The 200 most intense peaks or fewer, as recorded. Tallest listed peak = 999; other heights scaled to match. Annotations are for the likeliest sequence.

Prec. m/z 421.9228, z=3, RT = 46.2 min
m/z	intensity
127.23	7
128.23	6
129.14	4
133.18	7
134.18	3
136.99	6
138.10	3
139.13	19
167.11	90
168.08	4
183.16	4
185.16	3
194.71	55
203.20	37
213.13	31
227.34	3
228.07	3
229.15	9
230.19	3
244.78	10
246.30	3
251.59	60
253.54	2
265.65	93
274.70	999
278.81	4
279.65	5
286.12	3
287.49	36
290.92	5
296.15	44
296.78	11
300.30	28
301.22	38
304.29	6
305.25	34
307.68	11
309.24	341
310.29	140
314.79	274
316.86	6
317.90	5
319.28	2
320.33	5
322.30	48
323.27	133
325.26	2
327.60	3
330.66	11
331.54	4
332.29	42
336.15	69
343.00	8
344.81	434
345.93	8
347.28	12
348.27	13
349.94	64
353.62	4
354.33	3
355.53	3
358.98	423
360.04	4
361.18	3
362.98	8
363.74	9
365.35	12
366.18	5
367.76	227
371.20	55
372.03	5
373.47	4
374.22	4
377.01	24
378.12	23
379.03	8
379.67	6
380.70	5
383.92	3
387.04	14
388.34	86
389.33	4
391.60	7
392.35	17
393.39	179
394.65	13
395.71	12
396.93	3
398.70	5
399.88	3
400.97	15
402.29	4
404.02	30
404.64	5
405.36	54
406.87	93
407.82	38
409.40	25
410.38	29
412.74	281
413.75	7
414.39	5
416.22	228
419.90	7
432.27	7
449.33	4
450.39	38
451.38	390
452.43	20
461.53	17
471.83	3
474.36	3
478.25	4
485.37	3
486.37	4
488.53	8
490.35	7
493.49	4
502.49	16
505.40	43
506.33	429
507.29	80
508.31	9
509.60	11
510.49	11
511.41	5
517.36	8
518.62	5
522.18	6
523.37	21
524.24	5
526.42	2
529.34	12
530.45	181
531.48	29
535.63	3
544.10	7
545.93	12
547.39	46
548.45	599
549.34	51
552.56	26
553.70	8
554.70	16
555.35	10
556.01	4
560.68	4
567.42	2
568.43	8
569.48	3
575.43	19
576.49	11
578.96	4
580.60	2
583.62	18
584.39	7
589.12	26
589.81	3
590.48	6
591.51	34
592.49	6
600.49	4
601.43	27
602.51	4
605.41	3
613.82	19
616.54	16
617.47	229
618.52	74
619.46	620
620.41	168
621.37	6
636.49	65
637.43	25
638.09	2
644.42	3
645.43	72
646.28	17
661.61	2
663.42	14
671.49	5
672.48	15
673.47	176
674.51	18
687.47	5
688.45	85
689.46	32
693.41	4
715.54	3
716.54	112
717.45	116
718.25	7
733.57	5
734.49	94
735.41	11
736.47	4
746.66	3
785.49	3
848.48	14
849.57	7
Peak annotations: 274.70 -> y2 2+ or b3 2+ | 323.27 -> y3 2+ | 358.98 -> y4 2+ or b5 2+ | 416.22 -> precursor-H2O 3+ | 451.38 -> y1 | 452.43 -> y1 isotope | 530.45 -> y2-H2O or b3-H2O | 548.45 -> y2 | 549.34 -> y2 isotope | 601.43 -> b4-H2O | 602.51 -> b4-H2O isotope | 619.46 -> b4 | 620.41 -> b4 isotope | 645.43 -> y3 | 646.28 -> y3 isotope | 716.54 -> y4 or b5
Suggested sequence: (tmtpro)-DGAAPPK(tmtpro) (confidence 98%)
Modifications: a TMTpro tag on the N-terminus and a TMTpro tag on K7; Chemical formula: C44[13C]14H96N10[15N]4O16; Share of listed intensity explained: 42%; Backbone bonds with an ion: 3 of 6; Species: Streptomyces venezuelae; Order not fixed by the main ion series: D1-A4

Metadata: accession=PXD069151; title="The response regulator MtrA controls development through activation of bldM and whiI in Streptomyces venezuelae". Sample species: Streptomyces venezuelae. Protease: trypsin. Instrument: Orbitrap Eclipse (fragmentation by CID). Fragment tolerance: 0.5 m/z.